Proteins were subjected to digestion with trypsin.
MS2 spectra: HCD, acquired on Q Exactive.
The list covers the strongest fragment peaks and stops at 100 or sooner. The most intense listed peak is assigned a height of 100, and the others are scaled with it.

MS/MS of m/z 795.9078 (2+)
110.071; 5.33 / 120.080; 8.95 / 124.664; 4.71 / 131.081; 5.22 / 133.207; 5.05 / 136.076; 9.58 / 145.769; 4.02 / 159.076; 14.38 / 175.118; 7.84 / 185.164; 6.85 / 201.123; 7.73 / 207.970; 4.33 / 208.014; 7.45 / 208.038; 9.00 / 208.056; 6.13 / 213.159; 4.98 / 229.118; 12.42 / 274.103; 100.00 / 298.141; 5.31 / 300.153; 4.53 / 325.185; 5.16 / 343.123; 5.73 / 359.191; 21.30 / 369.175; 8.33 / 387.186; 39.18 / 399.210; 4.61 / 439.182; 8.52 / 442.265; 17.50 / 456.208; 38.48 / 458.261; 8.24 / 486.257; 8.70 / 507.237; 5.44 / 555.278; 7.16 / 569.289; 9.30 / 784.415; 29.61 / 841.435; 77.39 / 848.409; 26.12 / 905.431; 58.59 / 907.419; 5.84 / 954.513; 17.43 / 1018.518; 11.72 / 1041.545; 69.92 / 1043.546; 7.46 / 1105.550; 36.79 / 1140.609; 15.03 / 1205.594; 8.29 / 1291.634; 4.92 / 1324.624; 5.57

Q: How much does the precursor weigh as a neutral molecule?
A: 1589.801 Da, which is the difference m/z − 1.00728 multiplied by 2.

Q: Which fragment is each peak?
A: y1 +R (175.118); y4 +QGM[Oxidation] (507.237); y7 +PML (848.409); y8 +G (905.431); y9 +I (1018.518); y10 +S (1105.550); b2 +SA (159.076); b3 +D (274.103); b4 +L (387.186); b5 +V (486.257); y7-CH4SO (784.415); y8-CH4SO (841.435); y9-CH4SO (954.513); y10-CH4SO (1041.545); b4-H2O (369.175); b6-H2O (555.278); a2 (131.081); a4 (359.191); a5 (458.261); internal LV-CO (185.164); internal SI (201.123); internal LV (213.159); internal DL (229.118); internal ADL (300.153)

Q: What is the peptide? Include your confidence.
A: {"SADLVSIGPMLQGM[Oxidation]R": 0.90, "SADLVSIGPM[Oxidation]LQGMR": 0.10}

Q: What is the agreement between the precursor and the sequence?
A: Theory gives m/z 795.9026; the error is then +6.6 ppm.

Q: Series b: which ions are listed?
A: b2, b3, b4 and b5.